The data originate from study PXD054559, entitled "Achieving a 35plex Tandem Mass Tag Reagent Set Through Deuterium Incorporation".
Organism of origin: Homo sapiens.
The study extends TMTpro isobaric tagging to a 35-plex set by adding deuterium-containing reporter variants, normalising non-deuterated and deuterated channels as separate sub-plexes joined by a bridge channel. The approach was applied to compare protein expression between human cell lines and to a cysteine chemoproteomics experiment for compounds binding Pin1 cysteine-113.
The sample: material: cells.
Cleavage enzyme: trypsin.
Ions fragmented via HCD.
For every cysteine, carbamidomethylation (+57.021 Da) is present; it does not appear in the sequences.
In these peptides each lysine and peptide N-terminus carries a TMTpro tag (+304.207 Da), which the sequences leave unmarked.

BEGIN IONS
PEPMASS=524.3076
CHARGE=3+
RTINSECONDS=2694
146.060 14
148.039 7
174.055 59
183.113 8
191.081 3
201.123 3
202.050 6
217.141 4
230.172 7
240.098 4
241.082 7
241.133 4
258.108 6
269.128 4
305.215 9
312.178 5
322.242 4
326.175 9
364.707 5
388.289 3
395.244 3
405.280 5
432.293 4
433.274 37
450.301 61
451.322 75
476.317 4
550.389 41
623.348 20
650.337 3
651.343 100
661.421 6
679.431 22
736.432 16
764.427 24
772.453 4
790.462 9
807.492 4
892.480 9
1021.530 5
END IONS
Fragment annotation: 651.343 (b2), 451.322 (y1), 550.389 (y2), 433.274 (b1), 764.427 (b3), 679.431 (y3), 623.348 (a2), 736.432 (a3), 790.462 (y4-NH3), 892.480 (b4), 305.215 (whole tag), 661.421 (y3-H2O), 258.108 (internal QE), 405.280 (a1), 1021.530 (b5), 807.492 (y4), 240.098 (internal QE-H2O), 395.244 (y4-H2O^2)
What it could be:
  QW[+31.9898]LQEVK (0.90)
Elemental formula: C59[13C]14H117N13[15N]4O20 | Precursor error: -0.1 ppm | Explained intensity: 63% | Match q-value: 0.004 | Organism: Homo sapiens | Neutral mass: 1569.901 Da | Order not fixed by the main ion series: none